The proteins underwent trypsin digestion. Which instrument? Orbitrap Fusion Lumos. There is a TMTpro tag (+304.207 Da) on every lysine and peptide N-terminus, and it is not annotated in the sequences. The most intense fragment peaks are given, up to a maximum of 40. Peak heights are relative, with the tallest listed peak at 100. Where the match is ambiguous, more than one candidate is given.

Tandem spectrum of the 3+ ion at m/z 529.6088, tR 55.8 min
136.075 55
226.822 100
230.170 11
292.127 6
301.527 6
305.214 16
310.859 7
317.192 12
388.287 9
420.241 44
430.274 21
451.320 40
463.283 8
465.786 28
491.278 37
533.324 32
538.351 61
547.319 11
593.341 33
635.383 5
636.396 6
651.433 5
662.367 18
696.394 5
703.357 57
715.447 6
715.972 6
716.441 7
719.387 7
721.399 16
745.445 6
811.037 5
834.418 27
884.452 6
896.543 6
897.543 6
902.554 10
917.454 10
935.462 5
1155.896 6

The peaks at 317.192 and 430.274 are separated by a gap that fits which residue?
Observed 113.082, residue mass 113.084, matched to leucine or isoleucine (L/I).

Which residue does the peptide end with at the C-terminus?
That is arginine (R).

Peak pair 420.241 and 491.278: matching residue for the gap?
The separation is 71.037, consistent with alanine (A) at residue mass 71.037.

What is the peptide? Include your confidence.
DAPDYQYLAAR (confidence 0.99)

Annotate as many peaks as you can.
703.357 b4
136.075 immonium Y
420.241 b1
491.278 b2
593.341 y5
430.274 y4
305.214 tag ion
721.399 y6
317.192 y3
463.283 a2

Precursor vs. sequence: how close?
Calculated m/z: 529.6093; error: -1.0 ppm.